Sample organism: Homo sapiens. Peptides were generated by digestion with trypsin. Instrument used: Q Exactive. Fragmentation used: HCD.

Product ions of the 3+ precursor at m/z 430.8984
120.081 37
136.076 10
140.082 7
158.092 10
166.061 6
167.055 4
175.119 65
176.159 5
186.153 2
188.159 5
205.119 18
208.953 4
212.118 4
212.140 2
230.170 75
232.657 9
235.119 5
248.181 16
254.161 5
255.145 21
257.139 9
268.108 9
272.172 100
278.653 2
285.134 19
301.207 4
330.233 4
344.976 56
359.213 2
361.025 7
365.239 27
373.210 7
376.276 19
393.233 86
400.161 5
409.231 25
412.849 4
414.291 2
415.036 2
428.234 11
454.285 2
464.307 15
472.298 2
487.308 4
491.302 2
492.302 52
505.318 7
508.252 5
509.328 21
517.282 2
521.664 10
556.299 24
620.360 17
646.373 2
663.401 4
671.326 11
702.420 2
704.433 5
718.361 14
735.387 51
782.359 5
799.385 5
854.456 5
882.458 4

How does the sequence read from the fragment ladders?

The neutral mass of the precursor (m/z 430.8984, 3+) is 1289.673 Da.

y ladder, starting at 19.018 for water plus a proton, read from the C-terminus:
y1 175.119: +156.101 = R
y2 272.172: +97.053 = P
y3 409.231: +137.059 = H
y4 556.299: +147.068 = F
y5 671.326: +115.027 = D
y6 799.385: +128.059 = Q
Spacing between the final y ion and MH+: 491.30 = possibly V + Y, after taking off the terminal +229.16 (order not shown)

b ions read from the N-terminal end; the starting point is a proton (1.007):
b1 393.233: +392.226 = Y with the terminal +229.16
b2 492.302: +99.069 = V
b3 620.360: +128.058 = Q
b4 735.387: +115.027 = D
b5 882.458: +147.071 = F
Subtracting water and the last b ion from MH+: 390.21 = an unresolved gap

The peptide in the match is [+229.1629]-YVQDFHPR, at 1289.672 Da by calculation.

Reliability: firm
Fragment assignments:
175.119: y1
272.172: y2
409.231: y3
205.119: y3²⁺
556.299: y4
278.653: y4²⁺
671.326: y5
799.385: y6
393.233: b1
492.302: b2
620.360: b3
735.387: b4
882.458: b5
158.092: y1-NH3
254.161: y2-H2O
255.145: y2-NH3
782.359: y6-NH3
718.361: b4-NH3
365.239: a1
464.307: a2
854.456: a5
235.119: HP internal
257.139: FH-CO internal
285.134: FH internal
400.161: DFH internal
120.081: immonium F
136.076: immonium Y
230.170: tag ion